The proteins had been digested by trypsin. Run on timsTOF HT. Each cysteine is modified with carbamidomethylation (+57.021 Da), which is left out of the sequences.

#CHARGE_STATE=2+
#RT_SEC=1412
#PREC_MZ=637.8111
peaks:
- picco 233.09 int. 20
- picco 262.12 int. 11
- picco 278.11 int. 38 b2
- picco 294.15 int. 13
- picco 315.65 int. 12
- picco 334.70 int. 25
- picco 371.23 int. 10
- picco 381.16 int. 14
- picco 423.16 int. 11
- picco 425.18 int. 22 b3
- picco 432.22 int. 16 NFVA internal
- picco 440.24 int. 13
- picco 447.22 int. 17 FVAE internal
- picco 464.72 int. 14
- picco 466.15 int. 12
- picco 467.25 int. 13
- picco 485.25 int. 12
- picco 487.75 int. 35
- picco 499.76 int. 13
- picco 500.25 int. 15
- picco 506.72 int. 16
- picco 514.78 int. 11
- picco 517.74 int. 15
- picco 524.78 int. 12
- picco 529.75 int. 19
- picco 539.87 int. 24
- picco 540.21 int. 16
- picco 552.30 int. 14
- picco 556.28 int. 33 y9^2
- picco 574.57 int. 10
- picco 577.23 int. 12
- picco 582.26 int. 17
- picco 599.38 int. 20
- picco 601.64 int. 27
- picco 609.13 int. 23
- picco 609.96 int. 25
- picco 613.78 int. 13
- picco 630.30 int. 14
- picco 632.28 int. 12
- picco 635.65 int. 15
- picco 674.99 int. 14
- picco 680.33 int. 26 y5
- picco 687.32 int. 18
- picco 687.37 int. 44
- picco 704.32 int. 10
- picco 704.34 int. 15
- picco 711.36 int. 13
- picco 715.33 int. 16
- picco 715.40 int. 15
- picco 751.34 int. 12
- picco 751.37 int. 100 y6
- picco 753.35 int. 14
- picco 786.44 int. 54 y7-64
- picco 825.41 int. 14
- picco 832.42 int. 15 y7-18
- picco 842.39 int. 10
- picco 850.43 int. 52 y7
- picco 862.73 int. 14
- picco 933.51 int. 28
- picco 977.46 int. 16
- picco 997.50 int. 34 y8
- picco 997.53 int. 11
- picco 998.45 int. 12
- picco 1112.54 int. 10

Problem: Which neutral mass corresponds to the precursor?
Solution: 1273.608 Da, calculated as (m/z − 1.00728) × 2.

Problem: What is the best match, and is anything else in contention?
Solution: YNFVAEEM[+15.9949]KK (99%)

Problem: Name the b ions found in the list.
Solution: b2 and b3.

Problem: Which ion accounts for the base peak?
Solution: The signal at m/z 751.37 corresponds to y6, namely the last 6 residues (AEEMKK), charge 1+.